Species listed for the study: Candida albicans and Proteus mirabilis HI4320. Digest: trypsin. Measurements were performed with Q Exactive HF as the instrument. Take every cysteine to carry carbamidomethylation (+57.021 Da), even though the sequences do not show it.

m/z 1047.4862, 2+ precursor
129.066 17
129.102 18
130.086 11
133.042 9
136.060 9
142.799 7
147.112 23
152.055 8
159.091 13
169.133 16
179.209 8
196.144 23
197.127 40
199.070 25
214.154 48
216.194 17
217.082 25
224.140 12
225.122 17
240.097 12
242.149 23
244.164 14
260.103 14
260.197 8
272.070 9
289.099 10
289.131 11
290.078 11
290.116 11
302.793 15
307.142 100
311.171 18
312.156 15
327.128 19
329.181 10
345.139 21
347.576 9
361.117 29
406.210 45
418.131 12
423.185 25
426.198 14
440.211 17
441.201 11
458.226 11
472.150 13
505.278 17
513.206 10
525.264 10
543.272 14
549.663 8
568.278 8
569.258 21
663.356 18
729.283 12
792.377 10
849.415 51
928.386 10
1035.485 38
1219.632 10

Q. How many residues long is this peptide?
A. A total of 18 residues.

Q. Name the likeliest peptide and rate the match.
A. QLSEQCEALWGEGTVVCK [almost certain, 99%]

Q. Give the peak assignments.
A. {"129.102": "y1-H2O", "130.086": "y1-NH3", "133.042": "imm. C(cam)", "147.112": "y1", "159.091": "imm. W", "199.070": "internal SE-H2O", "214.154": "a2", "217.082": "internal SE", "224.140": "b2-H2O", "225.122": "b2-NH3", "242.149": "b2", "260.103": "internal VC", "272.070": "internal CE-H2O", "289.131": "y2-H2O", "290.078": "internal CE", "290.116": "y2-NH3", "307.142": "y2", "311.171": "b3-H2O", "312.156": "b3-NH3", "327.128": "internal SEQ-H2O", "329.181": "b3", "345.139": "internal SEQ", "361.117": "internal CEA", "406.210": "y3", "440.211": "b4-H2O", "441.201": "b4-NH3", "458.226": "b4", "505.278": "y4", "568.278": "b5-H2O", "569.258": "b5-NH3", "663.356": "y6", "729.283": "b6-NH3", "792.377": "y7", "849.415": "y8", "928.386": "b8-H2O", "1035.485": "y9", "1219.632": "y11"}

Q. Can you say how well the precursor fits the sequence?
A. We calculate m/z 1047.4852, so the error is +1.0 ppm.

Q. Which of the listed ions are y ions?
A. y1, y2, y3, y4, y6, y7, y8, y9 and y11.